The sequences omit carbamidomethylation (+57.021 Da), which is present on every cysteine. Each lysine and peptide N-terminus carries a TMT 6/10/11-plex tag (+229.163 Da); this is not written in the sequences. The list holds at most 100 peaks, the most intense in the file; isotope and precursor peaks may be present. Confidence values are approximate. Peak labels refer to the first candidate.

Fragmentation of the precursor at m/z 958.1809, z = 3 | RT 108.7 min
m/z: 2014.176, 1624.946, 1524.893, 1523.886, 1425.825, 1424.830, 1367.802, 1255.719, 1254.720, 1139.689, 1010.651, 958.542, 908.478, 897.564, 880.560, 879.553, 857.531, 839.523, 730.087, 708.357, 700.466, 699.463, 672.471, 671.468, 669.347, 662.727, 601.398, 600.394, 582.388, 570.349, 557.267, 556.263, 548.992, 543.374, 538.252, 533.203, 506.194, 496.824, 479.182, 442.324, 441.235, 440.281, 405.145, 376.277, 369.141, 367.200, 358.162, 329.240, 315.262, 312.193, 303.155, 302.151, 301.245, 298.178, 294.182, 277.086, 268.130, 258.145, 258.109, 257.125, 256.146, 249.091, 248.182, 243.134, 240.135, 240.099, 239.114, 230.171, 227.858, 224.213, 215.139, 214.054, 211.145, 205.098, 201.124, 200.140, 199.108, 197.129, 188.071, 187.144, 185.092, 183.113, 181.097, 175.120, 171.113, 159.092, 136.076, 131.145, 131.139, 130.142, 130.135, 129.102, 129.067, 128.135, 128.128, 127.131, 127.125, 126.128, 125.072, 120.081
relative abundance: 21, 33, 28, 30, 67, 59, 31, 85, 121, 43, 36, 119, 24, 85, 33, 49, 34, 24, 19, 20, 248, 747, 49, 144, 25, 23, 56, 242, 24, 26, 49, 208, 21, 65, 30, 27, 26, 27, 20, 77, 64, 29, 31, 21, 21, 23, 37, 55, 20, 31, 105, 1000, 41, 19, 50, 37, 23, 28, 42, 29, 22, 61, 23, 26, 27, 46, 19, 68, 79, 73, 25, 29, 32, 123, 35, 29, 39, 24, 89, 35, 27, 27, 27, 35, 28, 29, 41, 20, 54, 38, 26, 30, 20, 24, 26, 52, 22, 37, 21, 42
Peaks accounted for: 126.128 [reporter]; 127.125 [reporter]; 127.131 [reporter]; 128.128 [reporter]; 128.135 [reporter]; 130.135 [reporter]; 130.142 [reporter]; 131.139 [reporter]; 131.145 [reporter]; 159.092 [imm(W)]; 171.113 [internal LG]; 181.097 [internal PT-H2O]; 183.113 [internal VT-H2O]; 187.144 [internal LT-CO]; 197.129 [internal VP]; 199.108 [internal PT]; 201.124 [internal VT]; 205.098 [y1]; 215.139 [internal LT]; 230.171 [cleaved tag]; 240.099 [internal EQ-H2O]; 240.135 [internal TGV-H2O]; 243.134 [internal LE]; 249.091 [internal TM[Oxidation]]; 257.125 [internal QQ]; 258.109 [internal EQ]; 258.145 [internal TGV]; 277.086 [internal M[Oxidation]E]; 294.182 [internal PTL-H2O]; 298.178 [internal VPT]; 301.245 [a1]; 302.151 [y2]; 303.155 [y2 iso1]; 312.193 [internal PTL]; 329.240 [b1]; 358.162 [internal LED]; 405.145 [internal M[Oxidation]EQ]; 441.235 [internal PTLE]; 442.324 [b2]; 479.182 [internal TTM[Oxidation]E]; 506.194 [internal TM[Oxidation]EQ]; 533.203 [internal M[Oxidation]EQQ]; 543.374 [b3]; 556.263 [internal PTLED]; 557.267 [internal PTLED iso1]; 582.388 [b4-H2O]; 600.394 [b4]; 601.398 [b4 iso1]; 669.347 [internal PTLEDL]; 671.468 [a5]; 672.471 [a5 iso1]; 699.463 [b5]; 700.466 [b5 iso1]; 879.553 [b7-H2O]; 880.560 [b7-H2O iso1]; 897.564 [b7]; 1010.651 [b8]; 1139.689 [b9]; 1254.720 [b10]; 1255.719 [b10 iso1]; 1367.802 [b11]; 1424.830 [b12]; 1425.825 [b12 iso1]; 1523.886 [b13]; 1524.893 [b13 iso1]; 1624.946 [b14]
Peptide call: VLTGVPTLEDLGVTLTTM[Oxidation]EQQVPW
How sure: 99%
Modifications: oxidation on M18; Precursor error: +2.3 ppm; Matched intensity: 82%; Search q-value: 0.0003

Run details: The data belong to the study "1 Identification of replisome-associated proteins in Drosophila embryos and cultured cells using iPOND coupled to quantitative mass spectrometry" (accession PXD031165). Taxonomy: Drosophila melanogaster. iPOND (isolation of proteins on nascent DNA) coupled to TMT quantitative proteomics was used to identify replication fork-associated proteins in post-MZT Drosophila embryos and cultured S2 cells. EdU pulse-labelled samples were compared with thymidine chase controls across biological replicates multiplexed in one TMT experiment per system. Sample conditions: extract: iPOND streptavidin pull-down of EdU-labelled nascent chromatin; multiplexed conditions: EdU pulse and thymidine chase replicates. The protein sample was treated with trypsin for digestion. Frag. method: HCD.